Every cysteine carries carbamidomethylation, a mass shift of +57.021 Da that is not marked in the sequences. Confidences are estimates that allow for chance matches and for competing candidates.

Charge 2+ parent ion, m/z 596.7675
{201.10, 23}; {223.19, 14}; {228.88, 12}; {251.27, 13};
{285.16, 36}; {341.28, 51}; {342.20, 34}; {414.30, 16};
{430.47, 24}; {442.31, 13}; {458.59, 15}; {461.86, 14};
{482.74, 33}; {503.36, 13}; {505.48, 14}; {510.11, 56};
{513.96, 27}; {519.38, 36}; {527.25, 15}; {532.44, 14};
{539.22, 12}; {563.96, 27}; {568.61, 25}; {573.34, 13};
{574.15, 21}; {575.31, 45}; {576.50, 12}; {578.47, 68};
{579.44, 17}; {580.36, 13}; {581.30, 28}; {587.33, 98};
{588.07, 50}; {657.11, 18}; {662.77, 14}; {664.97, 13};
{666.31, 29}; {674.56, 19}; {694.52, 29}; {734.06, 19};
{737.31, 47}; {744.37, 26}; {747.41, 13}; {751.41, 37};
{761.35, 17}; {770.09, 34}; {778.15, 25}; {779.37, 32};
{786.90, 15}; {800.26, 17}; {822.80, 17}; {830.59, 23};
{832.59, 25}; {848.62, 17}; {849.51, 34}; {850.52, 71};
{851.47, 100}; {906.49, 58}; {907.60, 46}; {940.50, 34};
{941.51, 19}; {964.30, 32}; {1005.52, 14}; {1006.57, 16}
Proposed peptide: DIINAM(+15.99)GDGDR
Confidence: firm
Modifications: oxidation on M6; Chemical formula: C46H77N15O20S; Theoretical neutral mass: 1191.5190 Da; Precursor mass error: +1.2 ppm; Intensity explained: 20%; Backbone bonds with an ion: 5 of 10; Stretches of unproven order: D1-I2, G7-R11
Fragment ions:
y8 851.47
precursor-H2O^2+ 588.07
y7 737.31
y5 519.38
y9^2+ 482.74
y9 964.30
y6 666.31
a2 201.10
b5 527.25

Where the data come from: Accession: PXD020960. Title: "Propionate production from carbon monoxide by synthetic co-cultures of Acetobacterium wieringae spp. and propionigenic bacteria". Species in the dataset: Acetobacterium wieringae and Anaerotignum neopropionicum DSM 3847. Sample details: strain: Acetobacterium wieringae strain JM + Anaerotignum neopropionicum DSM 3847; material: cell pellet; treatment: carbon monoxide with 20 mM acetate; medium: basal medium with 1 mM formate, 0.1 g/L yeast extract, 20 mM acetate, CO/N2/CO2 (50:30:20) headspace; time: day 4; extract: SDS lysate, in-gel trypsin digest; fraction: gel slice 1. The proteins underwent trypsin digestion. MS2 spectra: CID, acquired on LTQ Orbitrap. The fragment scans are low resolution (about ±0.5 m/z).